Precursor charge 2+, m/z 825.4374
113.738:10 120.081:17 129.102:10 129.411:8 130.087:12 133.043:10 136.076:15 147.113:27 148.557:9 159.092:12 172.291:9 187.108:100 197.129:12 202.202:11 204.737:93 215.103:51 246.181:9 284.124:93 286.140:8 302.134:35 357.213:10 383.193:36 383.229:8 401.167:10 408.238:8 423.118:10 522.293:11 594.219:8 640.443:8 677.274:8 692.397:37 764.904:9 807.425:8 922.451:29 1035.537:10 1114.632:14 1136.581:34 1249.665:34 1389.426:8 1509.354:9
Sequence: DVSVLTIDDGIFEVK - 0.99
PTMs: none
Error: +2.6 ppm
Share of listed intensity explained: 68%
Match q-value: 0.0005
Peptide ends: one end was not made by the enzyme
Annotated peaks: imm F = 120.081 | y1-18 = 129.102 | y1-17 = 130.087 | y1 = 147.113 | a2 = 187.108 | b2 = 215.103 | y2 = 246.181 | b3-18 = 284.124 | internal-DGI = 286.140 | b3 = 302.134 | y3-18 = 357.213 | b4-18 = 383.193 | internal-IDDG = 401.167 | y4 = 522.293 | y6 = 692.397 | y7 = 807.425 | y8 = 922.451 | y9 = 1035.537 | y10 = 1136.581 | y11 = 1249.665

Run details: Proteolytic enzyme: trypsin. Instrument | Q Exactive.